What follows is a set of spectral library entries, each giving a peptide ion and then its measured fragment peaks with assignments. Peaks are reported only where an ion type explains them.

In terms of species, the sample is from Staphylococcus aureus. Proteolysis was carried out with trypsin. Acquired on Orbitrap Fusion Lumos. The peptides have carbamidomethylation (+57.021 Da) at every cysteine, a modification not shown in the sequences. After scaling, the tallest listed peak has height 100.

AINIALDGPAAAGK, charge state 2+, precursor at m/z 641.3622
129.101 3 y1-H2O
147.113 3 y1
157.133 28 a2
185.127 20 b2
200.138 22 internal IN-CO
228.133 14 internal IN
275.170 9 y3
297.155 4 internal GPAA
299.170 63 b3
346.206 12 y4
384.259 9 a4
412.255 10 b4
483.292 8 b5
514.291 9 y6
571.319 47 y7
668.334 5 y8-H2O
686.347 34 y8
799.427 58 y9
870.466 100 y10
983.552 8 y11
Match confidence: 0.99

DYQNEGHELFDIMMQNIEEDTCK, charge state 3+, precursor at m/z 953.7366
251.102 8 a2
307.143 7 y2
408.190 11 y3
523.219 9 y4
634.251 5 y5-H2O
652.262 12 y5
763.295 7 y6-H2O
781.304 27 y6
844.319 5 b7
894.386 14 y7
973.366 19 b8
991.412 4 y8-NH3
1008.430 26 y8
1086.448 22 b9
1233.516 15 b10
1267.530 19 y10
1348.544 100 b11
1398.564 9 y11
1461.629 29 b12
1592.673 15 b13
Match confidence: 0.99

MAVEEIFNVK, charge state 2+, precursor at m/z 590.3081
120.080 6 immonium F
129.102 3 y1-H2O
143.119 4 internal AV-CO
171.111 4 internal AV
175.089 46 a2
201.123 14 internal VE-CO
203.084 56 b2
229.118 11 internal VE
246.183 4 y2
259.091 6 internal EE
262.119 9 internal FN
302.154 16 b3
358.159 7 internal VEE
360.223 19 y3
490.272 6 y4-NH3
507.293 41 y4
620.377 20 y5
731.403 7 y6-H2O
749.419 57 y6
860.454 12 y7-H2O
878.462 100 y7
977.528 71 y8
1048.576 29 y9
Match confidence: 0.99